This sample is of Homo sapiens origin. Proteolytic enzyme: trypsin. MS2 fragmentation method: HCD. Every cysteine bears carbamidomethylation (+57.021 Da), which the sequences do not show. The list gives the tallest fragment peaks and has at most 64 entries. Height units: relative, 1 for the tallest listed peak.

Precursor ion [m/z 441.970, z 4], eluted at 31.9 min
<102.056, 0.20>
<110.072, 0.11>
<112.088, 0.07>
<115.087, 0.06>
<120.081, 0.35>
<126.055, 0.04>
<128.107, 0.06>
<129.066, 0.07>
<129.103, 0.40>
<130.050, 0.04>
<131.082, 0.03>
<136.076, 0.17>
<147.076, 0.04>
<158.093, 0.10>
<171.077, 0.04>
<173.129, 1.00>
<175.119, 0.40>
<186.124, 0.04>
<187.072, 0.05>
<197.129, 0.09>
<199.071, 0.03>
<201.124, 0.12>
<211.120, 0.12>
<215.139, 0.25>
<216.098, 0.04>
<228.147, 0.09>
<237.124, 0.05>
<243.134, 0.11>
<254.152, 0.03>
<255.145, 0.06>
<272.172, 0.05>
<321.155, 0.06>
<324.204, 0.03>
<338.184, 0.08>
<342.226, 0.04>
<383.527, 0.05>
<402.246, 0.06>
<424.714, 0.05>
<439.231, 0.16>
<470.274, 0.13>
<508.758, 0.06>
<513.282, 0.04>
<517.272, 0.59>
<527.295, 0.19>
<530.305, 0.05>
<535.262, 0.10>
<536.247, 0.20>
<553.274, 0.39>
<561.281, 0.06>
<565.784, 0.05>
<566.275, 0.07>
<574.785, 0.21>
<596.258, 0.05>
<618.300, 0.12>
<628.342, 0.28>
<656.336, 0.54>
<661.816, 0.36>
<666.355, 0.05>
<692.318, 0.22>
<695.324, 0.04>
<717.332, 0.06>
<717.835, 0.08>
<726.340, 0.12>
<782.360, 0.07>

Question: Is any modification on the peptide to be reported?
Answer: The answer is no.

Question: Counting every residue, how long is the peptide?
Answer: Peptide length = 15 residues.

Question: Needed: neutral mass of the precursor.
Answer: 1763.851 Da, the result of (m/z minus 1.00728) times 4.

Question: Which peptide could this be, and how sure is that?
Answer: SLLESSDGKRPCYPR
How sure: confident
Other contenders: none

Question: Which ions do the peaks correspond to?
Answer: 173.129 -> a2; 517.272 -> y8++; 175.119 -> y1; 661.816 -> y11++; 215.139 -> internal LE-CO; 692.318 -> y5; 574.785 -> y9++; 102.056 -> E immonium; 136.076 -> Y immonium; 201.124 -> b2; 618.300 -> y10++; 726.340 -> y12++; 243.134 -> internal LE; 158.093 -> y1-NH3; 717.835 -> y12-H2O++ M+1; 112.088 -> R-NH3 immonium; 566.275 -> y9-NH3++; 717.332 -> y12-H2O++; 508.758 -> y8-NH3++; 255.145 -> y2-NH3; 272.172 -> y2; 383.527 -> y9+++; 424.714 -> y6++; 565.784 -> y9-H2O++; 186.124 -> internal GK; 342.226 -> internal GKR

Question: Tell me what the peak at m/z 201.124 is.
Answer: The ion at m/z 201.124 is b2, corresponding to the first 2 residues (SL), charge 1+.

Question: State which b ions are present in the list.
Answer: b2.

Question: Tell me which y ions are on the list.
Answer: y1, y2, y5, y6, y8, y9, y10, y11 and y12.

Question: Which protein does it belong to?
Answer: Keratin, type I cytoskeletal 39 (KRT39, Q6A163), residues 398 to 412.